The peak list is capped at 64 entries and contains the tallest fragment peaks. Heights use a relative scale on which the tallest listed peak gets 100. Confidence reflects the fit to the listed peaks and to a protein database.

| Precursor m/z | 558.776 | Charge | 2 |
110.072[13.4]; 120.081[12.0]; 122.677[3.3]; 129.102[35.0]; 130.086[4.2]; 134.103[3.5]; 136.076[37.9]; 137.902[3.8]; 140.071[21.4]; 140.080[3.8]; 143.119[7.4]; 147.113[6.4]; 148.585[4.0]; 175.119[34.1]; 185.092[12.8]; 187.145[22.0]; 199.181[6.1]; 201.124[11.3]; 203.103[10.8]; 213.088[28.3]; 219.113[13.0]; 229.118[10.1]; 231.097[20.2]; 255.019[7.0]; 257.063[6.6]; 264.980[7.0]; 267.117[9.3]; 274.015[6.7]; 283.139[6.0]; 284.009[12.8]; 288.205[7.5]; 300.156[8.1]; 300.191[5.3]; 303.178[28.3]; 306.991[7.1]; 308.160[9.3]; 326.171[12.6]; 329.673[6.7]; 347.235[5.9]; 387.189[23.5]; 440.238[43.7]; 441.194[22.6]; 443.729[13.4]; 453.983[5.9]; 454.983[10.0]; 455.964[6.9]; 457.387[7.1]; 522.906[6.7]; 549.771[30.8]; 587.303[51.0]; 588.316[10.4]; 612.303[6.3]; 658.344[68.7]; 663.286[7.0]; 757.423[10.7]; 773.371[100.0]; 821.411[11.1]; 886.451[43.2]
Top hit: ETIDAFHQR (very high)
Chemical formula: C48H73N15O16
Monoisotopic mass: 1115.5360 Da
Bonds covered: 7 of 8
Protein: FYVE, RhoGEF and PH domain-containing protein 4 (FGD4, Q96M96)
Taxon: Homo sapiens
Order not fixed by the main ion series: E1-T2
Fragment matches: 175.119 (y1), 303.178 (y2), 440.238 (y3), 587.303 (y4), 658.344 (y5), 329.673 (y5++), 773.371 (y6), 387.189 (y6++), 886.451 (y7), 443.729 (y7++), 231.097 (b2), 213.088 (b2-H2O), 326.171 (b3-H2O), 441.194 (b4-H2O), 203.103 (a2), 549.771 (parent-H2O++), 201.124 (internal-ID-CO), 219.113 (internal-AF), 229.118 (internal-ID), 300.156 (internal-IDA), 110.072 (immonium H), 120.081 (immonium F)

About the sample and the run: Sample origin: Homo sapiens. Dissociation method: HCD.